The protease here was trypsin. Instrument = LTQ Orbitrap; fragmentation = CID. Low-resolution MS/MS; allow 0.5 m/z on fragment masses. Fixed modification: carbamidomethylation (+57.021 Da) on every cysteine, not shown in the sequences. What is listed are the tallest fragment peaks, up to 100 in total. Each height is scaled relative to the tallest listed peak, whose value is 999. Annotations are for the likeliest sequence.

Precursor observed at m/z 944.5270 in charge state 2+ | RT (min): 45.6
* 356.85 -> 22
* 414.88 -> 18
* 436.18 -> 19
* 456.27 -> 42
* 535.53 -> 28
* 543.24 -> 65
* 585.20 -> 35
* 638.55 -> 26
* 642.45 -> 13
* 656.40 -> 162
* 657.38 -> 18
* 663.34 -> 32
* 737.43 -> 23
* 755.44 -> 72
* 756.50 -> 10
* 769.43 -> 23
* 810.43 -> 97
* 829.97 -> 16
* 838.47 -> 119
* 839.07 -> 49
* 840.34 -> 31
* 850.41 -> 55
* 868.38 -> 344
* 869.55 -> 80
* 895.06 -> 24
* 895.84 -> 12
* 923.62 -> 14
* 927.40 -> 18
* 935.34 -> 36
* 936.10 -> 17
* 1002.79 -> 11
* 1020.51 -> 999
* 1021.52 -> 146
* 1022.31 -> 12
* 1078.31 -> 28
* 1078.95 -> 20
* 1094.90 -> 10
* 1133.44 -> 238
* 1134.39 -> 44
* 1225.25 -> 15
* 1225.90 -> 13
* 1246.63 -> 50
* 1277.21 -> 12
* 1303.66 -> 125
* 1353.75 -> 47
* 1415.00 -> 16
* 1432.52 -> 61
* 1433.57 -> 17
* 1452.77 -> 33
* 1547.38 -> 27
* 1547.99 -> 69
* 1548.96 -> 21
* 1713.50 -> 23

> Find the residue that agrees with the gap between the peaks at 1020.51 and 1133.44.
The gap is 112.93, which matches leucine or isoleucine (L/I), residue mass 113.08.

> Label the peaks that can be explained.
y8 at 1020.51 | b8 at 868.38 | y9 at 1133.44 | y8 isotope at 1021.52 | y11 at 1303.66 | y14++ at 838.47 | y6 at 810.43 | b8 isotope at 869.55 | b7 at 755.44 | y12 at 1432.52 | b8-H2O at 850.41 | y10 at 1246.63 | b12 at 1353.75 | y9 isotope at 1134.39 | b4 at 456.27 | precursor-H2O++ at 935.34 | b5 at 585.20 | b13 at 1452.77 | y5 at 663.34 | a8 at 840.34 | y15++ at 895.06 | b7-H2O at 737.43 | y3 at 436.18 | y12 isotope at 1433.57 | b7 isotope at 756.50

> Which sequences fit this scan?
VLKDEGLLPIFQVTCR
Confidence: 99%

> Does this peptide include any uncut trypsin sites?
1 found, after K3.

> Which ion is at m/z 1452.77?
mz=1452.77; ion=b13; description=the first 13 residues (VLKDEGLLPIFQV), charge 1+

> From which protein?
Methylenetetrahydrofolate reductase (yitJ, A0A1F2PCV5, Acetobacterium wieringae), residues 64 to 79.